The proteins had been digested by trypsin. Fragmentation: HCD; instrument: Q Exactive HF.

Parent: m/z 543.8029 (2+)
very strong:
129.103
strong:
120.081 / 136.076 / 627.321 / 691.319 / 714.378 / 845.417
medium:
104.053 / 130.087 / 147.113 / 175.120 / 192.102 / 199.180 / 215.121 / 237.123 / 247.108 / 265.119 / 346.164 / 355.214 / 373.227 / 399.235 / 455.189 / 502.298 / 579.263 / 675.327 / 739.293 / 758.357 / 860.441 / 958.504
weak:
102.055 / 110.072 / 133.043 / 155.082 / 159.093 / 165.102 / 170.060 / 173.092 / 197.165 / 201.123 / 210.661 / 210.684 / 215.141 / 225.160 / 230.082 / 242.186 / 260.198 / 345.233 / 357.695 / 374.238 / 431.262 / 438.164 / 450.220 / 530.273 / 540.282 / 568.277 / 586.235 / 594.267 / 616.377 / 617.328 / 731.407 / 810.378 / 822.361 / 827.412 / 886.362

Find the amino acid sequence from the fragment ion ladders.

In neutral form, the 2+ precursor at m/z 543.8029 has a mass of 1085.591 Da.

In the y series, reading runs from the C-terminus and begins at water plus a proton (19.018):
y1 147.113: +128.095 = K
y2 260.198: +113.085 = L/I
y3 374.238: +114.040 = N
y4 431.262: +57.024 = G
y5 502.298: +71.036 = A
y6 617.328: +115.030 = D
y7 714.378: +97.050 = P
y8 845.417: +131.039 = M
y9 958.504: +113.087 = L/I
Final y -> MH+: 128.09 = K

b series from the N-terminal end, starting value H+ (1.007):
b2 242.186: +241.179 = a gap that fits K + L/I (order open)
b3 373.227: +131.041 = M
b ion 827.412: +454.185 = unidentified residues
From the last b ion up to MH+ less water: 241.18 = a gap that fits K + L/I (order open)

Result: KLMPDAGNIK, 1085.590 Da (calculated). These steps cannot tell L from I.

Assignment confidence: 0.99
Fragment assignments: imm M at 104.053, y1-H2O at 129.103, y1-NH3 at 130.087, y1 at 147.113, b2-NH3 at 225.160, b2 at 242.186, y2 at 260.198, a3 at 345.233, b3-H2O at 355.214, y7(2+) at 357.695, b3 at 373.227, y3 at 374.238, y4 at 431.262, int. PDAGN at 455.189, y5 at 502.298, b5-NH3 at 568.277, y6 at 617.328, y7 at 714.378, b8-NH3 at 810.378, b8 at 827.412, y8 at 845.417, y9 at 958.504